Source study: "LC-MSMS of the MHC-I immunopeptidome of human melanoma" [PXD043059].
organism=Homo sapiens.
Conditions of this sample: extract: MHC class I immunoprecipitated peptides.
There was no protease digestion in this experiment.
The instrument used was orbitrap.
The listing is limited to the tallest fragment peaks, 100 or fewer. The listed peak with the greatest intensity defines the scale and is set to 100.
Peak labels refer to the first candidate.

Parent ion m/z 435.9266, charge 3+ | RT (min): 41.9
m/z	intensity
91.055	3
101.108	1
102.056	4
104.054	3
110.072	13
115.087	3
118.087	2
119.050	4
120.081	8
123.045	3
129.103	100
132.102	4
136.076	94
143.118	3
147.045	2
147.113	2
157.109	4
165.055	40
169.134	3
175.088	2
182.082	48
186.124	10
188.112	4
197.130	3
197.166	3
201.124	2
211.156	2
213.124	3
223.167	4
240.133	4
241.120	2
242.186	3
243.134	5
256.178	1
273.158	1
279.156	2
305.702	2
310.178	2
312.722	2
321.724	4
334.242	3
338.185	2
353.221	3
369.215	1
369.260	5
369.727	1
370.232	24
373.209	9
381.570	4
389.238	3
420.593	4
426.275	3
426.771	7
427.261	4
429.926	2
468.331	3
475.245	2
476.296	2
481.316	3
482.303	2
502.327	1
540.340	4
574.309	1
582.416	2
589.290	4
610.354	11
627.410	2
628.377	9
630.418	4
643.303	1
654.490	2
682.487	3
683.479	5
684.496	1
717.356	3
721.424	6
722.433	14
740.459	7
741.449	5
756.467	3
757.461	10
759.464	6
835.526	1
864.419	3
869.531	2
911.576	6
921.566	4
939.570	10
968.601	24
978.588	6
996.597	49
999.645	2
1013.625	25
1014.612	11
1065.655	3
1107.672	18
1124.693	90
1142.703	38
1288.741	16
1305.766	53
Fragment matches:
immonium K 101.108
immonium Y 136.076
y1 182.082
b2 256.178
internal-SGK 273.158
y2 310.178
b5^2+ 312.722
b3 369.260
b6^2+ 370.232
b7^2+ 426.771
p-18^3+ 429.926
b4 468.331
b6-17 722.433
b7-17 835.526
a8 911.576
b8-18 921.566
b8 939.570
a9 968.601
b9-18 978.588
b9 996.597
b10-17 1107.672
b10 1124.693
p 1305.766
Suggested sequence: RVIVRDISGKY
Match probability: 0.99
Other candidates: n/a
Modifications: none; Molecular formula: C58H100N18O16; Matched intensity: 49%; Cleavages seen: 9 of 10; Protein: Ral GTPase-activating protein subunit alpha-2 (RALGAPA2, Q2PPJ7); Protein positions: 1460-1470; Species: Homo sapiens